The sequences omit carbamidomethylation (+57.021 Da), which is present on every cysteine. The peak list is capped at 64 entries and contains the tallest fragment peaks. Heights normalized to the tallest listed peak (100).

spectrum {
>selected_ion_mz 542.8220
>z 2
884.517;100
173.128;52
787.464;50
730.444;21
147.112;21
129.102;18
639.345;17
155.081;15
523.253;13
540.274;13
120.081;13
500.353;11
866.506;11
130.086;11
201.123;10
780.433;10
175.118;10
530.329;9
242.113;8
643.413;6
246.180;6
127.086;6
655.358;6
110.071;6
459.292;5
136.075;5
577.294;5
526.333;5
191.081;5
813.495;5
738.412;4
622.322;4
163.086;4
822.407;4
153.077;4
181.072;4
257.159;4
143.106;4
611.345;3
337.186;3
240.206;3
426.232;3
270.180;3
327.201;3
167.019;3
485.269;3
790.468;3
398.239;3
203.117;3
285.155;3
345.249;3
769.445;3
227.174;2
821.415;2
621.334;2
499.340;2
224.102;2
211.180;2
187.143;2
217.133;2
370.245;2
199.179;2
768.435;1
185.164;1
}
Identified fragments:
- y1 +K, 147.112
- y2 +V, 246.180
- y3 +V, 345.249
- y4 +N, 459.292
- y5 +A, 530.329
- y6 +L, 643.413
- y7 +S, 730.444
- y8 +G, 787.464
- y9 +P, 884.517
- b2 +SL, 201.123
- y1-H2O, 129.102
- y1-NH3, 130.086
- y9-H2O, 866.506
- b4-H2O, 337.186
- a2, 173.128
- a3, 270.180
- internal-PG-CO, 127.086
- internal-PG, 155.081
- internal-PGS-H2O, 224.102
- internal-PGS, 242.113
- internal-ANV, 285.155
- internal-LANV, 398.239
- internal-PGSLA, 426.232
- internal-PGSLAN, 540.274
Suggested sequence: SLPGSLANVVK
Posterior probability: 99%
Elemental formula: C48H85N13O15; Theoretical neutral mass: 1083.6288 Da; Explained intensity: 67%; Source protein: Multimerin-1 (MMRN1, Q13201); Taxon: Homo sapiens; Precursor neutral mass: 1083.629 Da; Residues the ladder does not order: S1-L2

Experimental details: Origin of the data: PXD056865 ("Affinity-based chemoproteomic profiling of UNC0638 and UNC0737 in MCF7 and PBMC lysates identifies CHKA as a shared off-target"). Source species: Homo sapiens. The protease here was trypsin. MS/MS acquired on Q Exactive. Fragment peaks have been charge-reduced to 1+ wherever their charge could be determined.